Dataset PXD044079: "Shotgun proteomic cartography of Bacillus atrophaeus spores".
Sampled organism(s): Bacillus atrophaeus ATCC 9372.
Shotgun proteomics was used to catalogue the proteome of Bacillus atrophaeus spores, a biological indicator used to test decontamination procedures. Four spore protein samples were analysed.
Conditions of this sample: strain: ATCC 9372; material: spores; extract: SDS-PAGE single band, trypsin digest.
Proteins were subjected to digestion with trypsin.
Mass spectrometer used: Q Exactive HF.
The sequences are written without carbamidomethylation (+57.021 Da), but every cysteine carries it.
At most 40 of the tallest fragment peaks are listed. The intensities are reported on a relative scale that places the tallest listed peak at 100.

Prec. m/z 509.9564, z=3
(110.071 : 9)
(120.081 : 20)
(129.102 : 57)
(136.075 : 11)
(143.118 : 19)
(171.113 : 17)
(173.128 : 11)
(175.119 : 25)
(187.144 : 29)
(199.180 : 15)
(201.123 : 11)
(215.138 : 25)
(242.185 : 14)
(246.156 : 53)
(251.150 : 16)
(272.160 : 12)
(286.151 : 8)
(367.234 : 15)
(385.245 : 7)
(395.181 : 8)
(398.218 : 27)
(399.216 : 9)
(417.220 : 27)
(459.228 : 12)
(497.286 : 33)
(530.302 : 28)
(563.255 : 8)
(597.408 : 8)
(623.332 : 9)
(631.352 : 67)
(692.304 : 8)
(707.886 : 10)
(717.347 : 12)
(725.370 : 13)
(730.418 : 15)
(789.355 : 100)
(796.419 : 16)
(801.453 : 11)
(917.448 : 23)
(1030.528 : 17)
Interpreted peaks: 175.119 is y1+, 246.156 is y2+, 563.255 is y5+, 692.304 is y6+, 789.355 is y7+, 395.181 is y7++, 917.448 is y8+, 459.228 is y8++, 1030.528 is y9+, 707.886 is y13++, 171.113 is b2+, 385.245 is b4+, 367.234 is b4-H2O+, 143.118 is a2+, 272.160 is GLT internal
Shortlist:
#1 LGLTIIKPEAMDAR	99%
Modifications: none
Elemental formula: C67H118N18O20S
Monoisotopic mass: 1526.8490 Da
Precursor error: -1.1 ppm
Explained intensity: 40%
Cleavages seen: 10 of 13
Taxon: Bacillus atrophaeus